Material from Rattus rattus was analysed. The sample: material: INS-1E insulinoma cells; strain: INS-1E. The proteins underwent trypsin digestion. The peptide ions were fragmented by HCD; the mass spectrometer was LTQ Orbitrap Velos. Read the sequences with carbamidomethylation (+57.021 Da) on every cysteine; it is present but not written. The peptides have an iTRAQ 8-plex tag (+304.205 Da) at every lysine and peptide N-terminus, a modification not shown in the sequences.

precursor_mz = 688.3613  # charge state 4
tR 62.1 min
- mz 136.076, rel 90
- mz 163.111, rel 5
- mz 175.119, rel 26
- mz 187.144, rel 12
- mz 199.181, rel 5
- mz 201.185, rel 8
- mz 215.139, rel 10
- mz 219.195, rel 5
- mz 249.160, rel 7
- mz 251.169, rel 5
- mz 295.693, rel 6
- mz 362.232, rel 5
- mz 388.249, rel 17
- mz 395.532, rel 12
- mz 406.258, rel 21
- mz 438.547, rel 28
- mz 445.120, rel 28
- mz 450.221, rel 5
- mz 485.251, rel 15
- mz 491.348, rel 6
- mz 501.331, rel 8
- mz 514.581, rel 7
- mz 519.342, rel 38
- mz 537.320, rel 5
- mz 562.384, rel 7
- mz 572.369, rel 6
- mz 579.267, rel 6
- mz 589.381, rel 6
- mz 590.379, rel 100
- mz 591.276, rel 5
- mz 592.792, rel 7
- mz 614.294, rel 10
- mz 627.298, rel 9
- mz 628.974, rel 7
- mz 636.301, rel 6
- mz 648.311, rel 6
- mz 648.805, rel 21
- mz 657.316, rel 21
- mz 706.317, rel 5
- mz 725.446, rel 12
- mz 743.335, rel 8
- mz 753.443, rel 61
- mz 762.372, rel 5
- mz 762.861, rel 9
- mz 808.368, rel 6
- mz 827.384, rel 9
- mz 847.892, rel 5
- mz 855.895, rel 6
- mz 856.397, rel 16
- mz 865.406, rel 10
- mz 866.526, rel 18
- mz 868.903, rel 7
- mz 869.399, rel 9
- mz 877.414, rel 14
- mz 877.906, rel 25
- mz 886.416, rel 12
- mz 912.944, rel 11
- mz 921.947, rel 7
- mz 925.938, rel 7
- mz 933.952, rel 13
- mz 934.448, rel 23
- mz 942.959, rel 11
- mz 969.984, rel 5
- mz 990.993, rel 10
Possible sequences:
1. TLAYIITELDEREREEFYR - 99%
Mods: only the fixed ones
Elemental formula: C116[13C]7H192N31[15N]O39
Calculated mass: 2749.4230 Da
Mass error: -2.5 ppm
Backbone bonds with an ion: 14 of 18
Protein: V-type proton ATPase subunit D (Atp6v1d, A0A8I6A161)
Measured neutral mass: 2749.416 Da
Ions assigned: y1 175.119 | y3 485.251 | y4 614.294 | y5 743.335 | y6(2+) 450.221 | y8(2+) 592.792 | y8(3+) 395.532 | y9(2+) 657.316 | y9(3+) 438.547 | y11(3+) 514.581 | y13(2+) 886.416 | y13(3+) 591.276 | y14(2+) 942.959 | y14(3+) 628.974 | b1 406.258 | b2 519.342 | b3 590.379 | b4 753.443 | b5 866.526 | y9-H2O(2+) 648.311 | y9-NH3(2+) 648.805 | y10-NH3(2+) 706.317 | y11-H2O(2+) 762.372 | y11-NH3(2+) 762.861 | y12-NH3(2+) 827.384 | y13-H2O(2+) 877.414 | y13-NH3(2+) 877.906 | y14-H2O(2+) 933.952 | y14-NH3(2+) 934.448 | y15-NH3(2+) 990.993 | b2-H2O 501.331 | b3-H2O 572.369 | a2 491.348 | a3 562.384 | a4 725.446 | internal IT-CO 187.144 | internal IT 215.139 | immonium Y 136.076